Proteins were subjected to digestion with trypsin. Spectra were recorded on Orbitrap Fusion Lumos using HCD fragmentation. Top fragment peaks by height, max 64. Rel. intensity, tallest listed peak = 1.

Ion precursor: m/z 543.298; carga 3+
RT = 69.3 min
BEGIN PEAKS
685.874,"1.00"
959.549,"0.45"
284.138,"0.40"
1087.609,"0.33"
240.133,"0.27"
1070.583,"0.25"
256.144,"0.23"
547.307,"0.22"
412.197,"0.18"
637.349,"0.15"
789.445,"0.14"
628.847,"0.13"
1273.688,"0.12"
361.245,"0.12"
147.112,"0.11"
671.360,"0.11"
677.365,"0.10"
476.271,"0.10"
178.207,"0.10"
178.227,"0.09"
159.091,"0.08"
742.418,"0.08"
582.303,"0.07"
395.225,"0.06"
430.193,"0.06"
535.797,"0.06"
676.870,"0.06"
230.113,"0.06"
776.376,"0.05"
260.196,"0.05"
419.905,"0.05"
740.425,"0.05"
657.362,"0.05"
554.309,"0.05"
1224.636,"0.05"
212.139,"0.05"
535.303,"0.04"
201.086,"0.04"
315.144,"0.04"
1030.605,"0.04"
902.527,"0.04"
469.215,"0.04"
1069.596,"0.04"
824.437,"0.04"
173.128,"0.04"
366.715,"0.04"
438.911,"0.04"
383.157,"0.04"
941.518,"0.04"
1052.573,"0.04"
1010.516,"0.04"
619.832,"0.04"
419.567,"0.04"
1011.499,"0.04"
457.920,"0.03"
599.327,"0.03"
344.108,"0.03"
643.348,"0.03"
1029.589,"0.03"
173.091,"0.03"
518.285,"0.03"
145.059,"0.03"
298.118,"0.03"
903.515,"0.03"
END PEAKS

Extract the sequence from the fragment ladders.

Precursor m/z 543.298, charge 3+, neutral mass 1626.872 Da.

y ladder (C-terminus first), start = water + proton (19.018):
y1 147.112: +128.094 = K
y2 260.196: +113.084 = L/I
y3 361.245: +101.049 = T
y4 476.271: +115.026 = D
y5 547.307: +71.036 = A
y(n) 789.445: +242.138 = possibly E + L/I, or K + N (order not shown)
y(n) 902.527: +113.082 = L/I
y(n) 959.549: +57.022 = G
y(n) 1087.609: +128.060 = Q
y(n) 1273.688: +186.079 = W
Subtract the last y ion from the whole peptide (MH+): 354.19 = unidentified residues

That gives (354.19 Da)WQGL(242.138 Da)ADTLK; these steps do not settle the rest. Mass does not tell L from I, so L stands for either.

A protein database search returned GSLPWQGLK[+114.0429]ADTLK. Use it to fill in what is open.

GSLP weighs 354.190, for the gap of 354.19.
K[+114.0429] weighs 242.138, for the gap of 242.138.
Calculated mass 1626.873 Da; observed 1626.872 Da.

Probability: 99%
Peak labels: 685.874 -> y11^2+ | 959.549 -> y8 | 284.138 -> int PW | 1087.609 -> y9 | 240.133 -> b3-18 | 1070.583 -> y9-17 | 256.144 -> int PW-28 | 547.307 -> y5 | 412.197 -> int PWQ | 637.349 -> y10^2+ | 789.445 -> y6 | 1273.688 -> y10 | 361.245 -> y3 | 147.112 -> y1 | 677.365 -> y11-17^2+ | 476.271 -> y4 | 159.091 -> W immonium | 742.418 -> y12^2+ | 582.303 -> int PWQGL | 395.225 -> y6^2+ | 535.797 -> y9-17^2+ | 676.870 -> y11-18^2+ | 260.196 -> y2 | 535.303 -> y9-18^2+ | 315.144 -> int WQ | 902.527 -> y7 | 469.215 -> int PWQG | 1069.596 -> y9-18 | 824.437 -> int PWQGLK[+114.0429] | 145.059 -> b2